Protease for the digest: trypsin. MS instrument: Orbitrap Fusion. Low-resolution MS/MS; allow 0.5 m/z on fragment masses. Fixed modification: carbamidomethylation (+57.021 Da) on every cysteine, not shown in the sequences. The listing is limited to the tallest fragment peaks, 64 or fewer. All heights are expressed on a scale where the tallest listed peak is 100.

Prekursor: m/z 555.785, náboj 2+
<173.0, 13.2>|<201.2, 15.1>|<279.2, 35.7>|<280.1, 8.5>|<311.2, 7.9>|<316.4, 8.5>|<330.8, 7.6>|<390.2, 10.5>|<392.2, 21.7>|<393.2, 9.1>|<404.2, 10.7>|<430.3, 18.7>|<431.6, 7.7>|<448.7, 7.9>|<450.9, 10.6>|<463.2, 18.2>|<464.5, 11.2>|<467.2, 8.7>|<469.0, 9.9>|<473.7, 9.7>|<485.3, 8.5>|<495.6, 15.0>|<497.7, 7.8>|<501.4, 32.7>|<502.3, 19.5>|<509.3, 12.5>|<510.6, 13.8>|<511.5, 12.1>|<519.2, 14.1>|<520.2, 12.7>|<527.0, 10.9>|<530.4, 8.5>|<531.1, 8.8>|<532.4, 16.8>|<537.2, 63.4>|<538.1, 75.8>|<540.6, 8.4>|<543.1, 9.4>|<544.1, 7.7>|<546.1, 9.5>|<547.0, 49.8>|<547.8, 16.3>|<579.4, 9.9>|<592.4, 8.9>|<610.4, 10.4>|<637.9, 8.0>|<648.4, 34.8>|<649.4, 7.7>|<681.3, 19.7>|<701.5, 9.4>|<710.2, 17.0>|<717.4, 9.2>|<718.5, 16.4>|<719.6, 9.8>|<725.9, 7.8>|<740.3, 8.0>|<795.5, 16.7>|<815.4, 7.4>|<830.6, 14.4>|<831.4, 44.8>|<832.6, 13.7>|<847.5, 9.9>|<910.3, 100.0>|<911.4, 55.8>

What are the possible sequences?
SLDFFAPWK
Confidence in the match: 0.99

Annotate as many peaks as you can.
[(430.3, "y3 +PWK"), (501.4, "y4 +A"), (648.4, "y5 +F"), (795.5, "y6 +F"), (910.3, "y7 +D"), (201.2, "b2 +SL"), (463.2, "b4 +DF"), (610.4, "b5 +F"), (681.3, "b6 +A"), (592.4, "b5-H2O"), (547.0, "precursor-H2O^2+"), (649.4, "y5 M+1"), (911.4, "y7 M+1")]

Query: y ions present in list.
y3, y4, y5, y6 and y7.